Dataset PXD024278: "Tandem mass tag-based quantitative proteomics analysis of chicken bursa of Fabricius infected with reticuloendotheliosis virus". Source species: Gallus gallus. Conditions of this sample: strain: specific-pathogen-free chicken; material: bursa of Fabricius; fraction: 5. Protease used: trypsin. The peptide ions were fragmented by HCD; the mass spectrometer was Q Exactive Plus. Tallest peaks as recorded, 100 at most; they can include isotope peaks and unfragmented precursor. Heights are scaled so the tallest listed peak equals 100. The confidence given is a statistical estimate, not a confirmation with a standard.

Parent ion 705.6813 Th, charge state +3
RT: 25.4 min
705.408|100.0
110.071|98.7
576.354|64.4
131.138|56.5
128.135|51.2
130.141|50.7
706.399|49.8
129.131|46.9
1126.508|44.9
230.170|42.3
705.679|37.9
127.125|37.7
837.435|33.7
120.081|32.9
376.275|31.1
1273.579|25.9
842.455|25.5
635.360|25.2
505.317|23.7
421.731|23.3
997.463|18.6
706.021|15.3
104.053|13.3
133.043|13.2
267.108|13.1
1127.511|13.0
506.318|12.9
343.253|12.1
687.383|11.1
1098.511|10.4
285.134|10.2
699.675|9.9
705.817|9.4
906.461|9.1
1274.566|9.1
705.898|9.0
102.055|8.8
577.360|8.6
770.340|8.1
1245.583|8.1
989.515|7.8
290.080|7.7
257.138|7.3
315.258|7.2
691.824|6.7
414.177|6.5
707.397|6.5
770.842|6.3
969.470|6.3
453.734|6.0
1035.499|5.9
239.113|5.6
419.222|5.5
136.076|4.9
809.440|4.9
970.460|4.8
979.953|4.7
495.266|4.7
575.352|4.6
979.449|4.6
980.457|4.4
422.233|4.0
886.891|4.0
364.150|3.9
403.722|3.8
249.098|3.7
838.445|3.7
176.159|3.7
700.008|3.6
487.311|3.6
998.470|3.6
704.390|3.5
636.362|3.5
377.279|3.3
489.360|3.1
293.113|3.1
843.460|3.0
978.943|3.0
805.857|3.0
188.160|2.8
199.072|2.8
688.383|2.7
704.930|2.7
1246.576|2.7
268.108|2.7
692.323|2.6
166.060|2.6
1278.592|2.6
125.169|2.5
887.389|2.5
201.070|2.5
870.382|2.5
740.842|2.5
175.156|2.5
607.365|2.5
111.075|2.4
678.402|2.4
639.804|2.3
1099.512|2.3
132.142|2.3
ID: [+229.1629]-LYEAMC[+57.0215]EFHEAEK[+229.1629] [secure]
Formula: C88[13C]8H145N19[15N]2O28S2
Mass error: +0.1 ppm
Protein match: RNA polymerase-associated protein CTR9 homolog (CTR9, A0A8V0ZFS8)
Location: 506-518
Protein's organism: Gallus gallus
Neutral mass: 2114.022 Da
What each peak is:
mz,ion
110.07,imm. H
576.35,y3+
131.14,reporter ion
128.14,reporter ion
130.14,reporter ion
129.13,reporter ion
1126.51,b7+
230.17,tag ion
705.68,p+++
127.13,reporter ion
837.44,b5+
120.08,imm. F
376.28,y1+
1273.58,b8+
842.46,y5+
635.36,b3+
505.32,y2+
421.73,y5++
997.46,b6+
104.05,imm. M
133.04,imm. C(cam)
267.11,internal HE
1127.51,b7+ isotope
506.32,y2+ isotope
343.25,b1+
687.38,y4-H2O+
1098.51,a7+
285.13,internal FH
699.68,p-H2O+++
102.06,imm. E
577.36,y3+ isotope
770.34,b10++
1245.58,a8+
989.52,y6+
290.08,internal C[+57.0215]E
257.14,internal FH-CO
315.26,a1+
414.18,internal EFH
770.84,b10++ isotope
969.47,a6+
239.11,internal HE-CO
136.08,imm. Y
809.44,a5+
495.27,y6++
979.45,b6-H2O+
980.46,b6-H2O+ isotope
422.23,y5++ isotope
886.89,y12++
364.15,internal YEA
249.10,internal HE-H2O
838.45,b5+ isotope
700.01,p-H2O+++ isotope
487.31,y2-H2O+
998.47,b6+ isotope
636.36,b3+ isotope
377.28,y1+ isotope
293.11,internal YE
843.46,y5+ isotope
805.86,b11++
688.38,y4-H2O+ isotope
1246.58,a8+ isotope
268.11,internal HE isotope
1278.59,y8+
887.39,y12++ isotope
870.38,b12++
740.84,y10++
607.37,a3+
111.08,imm. H isotope
639.80,y8++
1099.51,a7+ isotope
132.14,reporter ion isotope